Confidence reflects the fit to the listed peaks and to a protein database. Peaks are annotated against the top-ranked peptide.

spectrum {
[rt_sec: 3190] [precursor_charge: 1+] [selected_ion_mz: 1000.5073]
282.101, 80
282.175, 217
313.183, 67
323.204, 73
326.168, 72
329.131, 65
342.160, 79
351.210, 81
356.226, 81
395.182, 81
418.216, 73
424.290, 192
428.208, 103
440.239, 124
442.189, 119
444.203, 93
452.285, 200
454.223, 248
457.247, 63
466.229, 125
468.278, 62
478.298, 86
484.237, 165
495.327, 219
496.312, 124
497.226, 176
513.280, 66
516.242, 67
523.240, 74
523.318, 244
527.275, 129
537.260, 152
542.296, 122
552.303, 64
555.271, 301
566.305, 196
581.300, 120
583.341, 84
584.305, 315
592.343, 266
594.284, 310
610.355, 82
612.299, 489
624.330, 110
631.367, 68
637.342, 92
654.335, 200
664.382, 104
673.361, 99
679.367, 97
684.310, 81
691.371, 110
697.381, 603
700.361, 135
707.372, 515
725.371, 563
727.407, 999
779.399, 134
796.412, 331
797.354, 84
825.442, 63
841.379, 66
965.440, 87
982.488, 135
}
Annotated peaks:
- 282.175: APL internal
- 313.183: AGLA internal
- 452.285: PLAGL internal
- 466.229: b(5)-H2O
- 484.237: b(5)
- 523.318: PLAGLA internal
- 527.275: a(6)
- 537.260: b(6)-H2O
- 555.271: b(6)
- 584.305: a(7)
- 594.284: b(7)-H2O
- 612.299: b(7)
- 697.381: a(8)
- 707.372: b(8)-H2O
- 725.371: b(8)
- 727.407: y(7)
- 796.412: b(9)
- 982.488: prec-H2O
Ranking: {"DSAPLAGLAW": "99%"}
Chemical formula: C46H69N11O14
Theoretical neutral mass: 999.5025 Da
Precursor mass error: -2.5 ppm
Intensity explained: 54%
From protein: Multivesicular body subunit 12A (MVB12A, Q96EY5)
Taxon: Homo sapiens
Precursor neutral mass: 999.500 Da
Order not shown by the fragments: D1-A3, P4-L5

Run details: The material is from Homo sapiens. The sample: material: pleural effusion cells; clinical group: epithelioid malignant pleural mesothelioma; extract: HLA class I peptides (W6/32 immunoprecipitation). The peptides were not produced by a protease digestion step. The instrument in this experiment was Bruker Daltonics timsTOF series.